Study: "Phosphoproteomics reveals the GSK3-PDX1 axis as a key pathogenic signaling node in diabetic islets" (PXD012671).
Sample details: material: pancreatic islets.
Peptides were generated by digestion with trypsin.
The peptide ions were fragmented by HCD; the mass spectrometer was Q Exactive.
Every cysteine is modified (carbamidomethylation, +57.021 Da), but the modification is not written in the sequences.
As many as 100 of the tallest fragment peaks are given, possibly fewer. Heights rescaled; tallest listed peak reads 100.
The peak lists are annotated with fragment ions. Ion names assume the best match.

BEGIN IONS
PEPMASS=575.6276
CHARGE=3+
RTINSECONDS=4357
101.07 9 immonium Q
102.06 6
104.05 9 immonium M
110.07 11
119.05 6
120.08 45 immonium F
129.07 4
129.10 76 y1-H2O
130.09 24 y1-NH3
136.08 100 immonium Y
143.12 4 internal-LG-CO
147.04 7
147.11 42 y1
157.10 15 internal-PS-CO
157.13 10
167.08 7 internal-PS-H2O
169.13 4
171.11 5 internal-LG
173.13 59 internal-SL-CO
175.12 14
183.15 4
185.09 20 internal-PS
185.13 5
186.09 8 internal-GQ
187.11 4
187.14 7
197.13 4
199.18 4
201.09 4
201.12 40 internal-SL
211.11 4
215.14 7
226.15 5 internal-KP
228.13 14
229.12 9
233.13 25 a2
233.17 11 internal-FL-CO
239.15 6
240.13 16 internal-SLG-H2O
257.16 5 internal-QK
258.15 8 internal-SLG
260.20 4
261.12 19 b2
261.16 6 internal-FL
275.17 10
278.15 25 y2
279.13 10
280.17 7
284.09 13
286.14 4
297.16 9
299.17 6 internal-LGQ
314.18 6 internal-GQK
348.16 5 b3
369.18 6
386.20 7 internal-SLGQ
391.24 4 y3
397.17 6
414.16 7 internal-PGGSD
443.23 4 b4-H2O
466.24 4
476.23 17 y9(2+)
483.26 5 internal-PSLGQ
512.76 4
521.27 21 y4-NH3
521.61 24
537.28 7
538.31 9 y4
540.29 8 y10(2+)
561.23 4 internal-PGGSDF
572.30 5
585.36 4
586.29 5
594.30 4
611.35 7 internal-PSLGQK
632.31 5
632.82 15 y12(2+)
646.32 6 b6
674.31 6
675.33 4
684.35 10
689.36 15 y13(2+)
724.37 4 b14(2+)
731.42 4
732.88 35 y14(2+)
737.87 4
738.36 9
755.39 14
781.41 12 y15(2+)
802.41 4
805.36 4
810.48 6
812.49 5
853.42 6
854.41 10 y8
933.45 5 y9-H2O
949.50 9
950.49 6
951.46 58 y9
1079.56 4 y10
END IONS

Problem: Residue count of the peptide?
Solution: It contains 16 residues.

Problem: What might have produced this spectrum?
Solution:
1. YPSLGQKPGGSDFLMK [99%]

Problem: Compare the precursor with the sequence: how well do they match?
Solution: Theoretical m/z = 575.6274, thus error = +0.4 ppm.

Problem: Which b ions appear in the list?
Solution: b2, b3, b6 and b14.